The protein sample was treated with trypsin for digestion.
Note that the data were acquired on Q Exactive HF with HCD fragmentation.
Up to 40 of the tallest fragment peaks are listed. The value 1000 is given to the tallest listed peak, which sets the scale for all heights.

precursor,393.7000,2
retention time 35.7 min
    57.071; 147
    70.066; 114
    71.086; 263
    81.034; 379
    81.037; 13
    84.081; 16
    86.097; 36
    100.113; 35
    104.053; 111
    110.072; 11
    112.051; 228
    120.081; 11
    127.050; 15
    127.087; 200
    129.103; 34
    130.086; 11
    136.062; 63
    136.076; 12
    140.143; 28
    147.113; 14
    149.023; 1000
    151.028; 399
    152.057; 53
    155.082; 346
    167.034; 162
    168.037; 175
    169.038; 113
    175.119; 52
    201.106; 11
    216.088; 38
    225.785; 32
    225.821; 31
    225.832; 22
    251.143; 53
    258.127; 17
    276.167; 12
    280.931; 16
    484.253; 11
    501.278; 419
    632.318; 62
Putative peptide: GPMPQTR
Chance of being right: 90%
Theoretical neutral mass: 785.3854 Da; From protein: Elongation factor Tu, mitochondrial (TUFM, P49411); Peptide ends: one end was not made by the enzyme
Fragment assignments: 70.066 P immonium, 104.053 M immonium, 127.087 a2, 155.082 b2, 175.119 y1, 251.143 y4++, 258.127 a3, 276.167 y2, 484.253 y4-NH3, 501.278 y4, 632.318 y5